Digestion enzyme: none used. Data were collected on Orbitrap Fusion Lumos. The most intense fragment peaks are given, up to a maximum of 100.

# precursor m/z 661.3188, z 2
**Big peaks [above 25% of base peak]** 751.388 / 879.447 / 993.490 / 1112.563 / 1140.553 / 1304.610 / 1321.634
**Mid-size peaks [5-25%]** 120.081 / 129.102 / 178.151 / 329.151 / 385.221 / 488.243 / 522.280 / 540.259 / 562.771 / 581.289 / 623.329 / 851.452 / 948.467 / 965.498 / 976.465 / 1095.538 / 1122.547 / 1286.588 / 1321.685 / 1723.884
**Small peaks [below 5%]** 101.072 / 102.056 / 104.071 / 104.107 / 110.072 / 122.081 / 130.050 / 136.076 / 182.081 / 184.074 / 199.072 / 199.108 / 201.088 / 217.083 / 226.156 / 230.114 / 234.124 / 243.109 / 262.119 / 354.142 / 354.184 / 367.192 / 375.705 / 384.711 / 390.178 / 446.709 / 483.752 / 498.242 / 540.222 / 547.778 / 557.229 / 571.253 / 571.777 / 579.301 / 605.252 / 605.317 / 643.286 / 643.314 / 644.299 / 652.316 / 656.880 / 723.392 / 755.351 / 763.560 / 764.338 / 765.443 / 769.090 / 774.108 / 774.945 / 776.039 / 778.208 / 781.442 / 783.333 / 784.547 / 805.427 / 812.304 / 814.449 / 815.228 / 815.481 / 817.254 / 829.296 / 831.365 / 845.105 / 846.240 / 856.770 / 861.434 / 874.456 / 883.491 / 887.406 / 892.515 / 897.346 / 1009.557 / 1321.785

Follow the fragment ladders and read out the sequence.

The precursor at m/z 661.3188 with charge 2+ has a neutral mass of 1320.623 Da.

In the y series, reading runs from the C-terminus and begins at water plus a proton (19.018):
y1 182.081: +163.063 = Y
y2 329.151: +147.070 = F
y4 571.253: +242.102 = maybe N + Q; order not shown
From the last y ion to the whole peptide (MH+): 750.38 = an unresolved gap

b series, read from the N-terminus, starting from a proton (1.007):
b? 385.221: +384.214 = an unresolved gap
b? 522.280: +137.059 = H
b? 623.329: +101.049 = T
b? 751.388: +128.059 = Q
b? 879.447: +128.059 = Q
b? 993.490: +114.043 = N
b? 1140.553: +147.063 = F
Remaining mass between the last b ion and MH+ - H2O: 163.07 = Y

These singly charged ions give only part of the sequence: [gap 384.214]HTQQNFY.

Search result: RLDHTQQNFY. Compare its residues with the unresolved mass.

RLD weighs 384.212, for the gap of 384.214.
Peptide mass: 1320.621 Da (calculated).

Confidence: 99%
What each peak is:
- b8, 993.490
- b7, 879.447
- precursor, 1321.634
- b9, 1140.553
- a9, 1112.563
- b6, 751.388
- b8-NH3, 976.465
- a8, 965.498
- a7, 851.452
- b4, 522.280
- b3, 385.221
- b5, 623.329
- b9-H2O, 1122.547
- y2, 329.151
- Imm-F, 120.081
- b8-H2O^2, 488.243
- int(NF-CO), 234.124
- precursor-H2O^2, 652.316
- a6, 723.392
- int(QN), 243.109
- b7-H2O, 861.434
- Imm-Y, 136.076
- Imm-Q, 101.072
- b6-H2O^2, 367.192
- int(NF), 262.119
- b5-H2O, 605.317
- y1, 182.081
- y4, 571.253
- y6-NH3, 783.333
- int(QNF), 390.178
- int(DHT), 354.142
- Imm-H, 110.072
- int(TQ), 230.114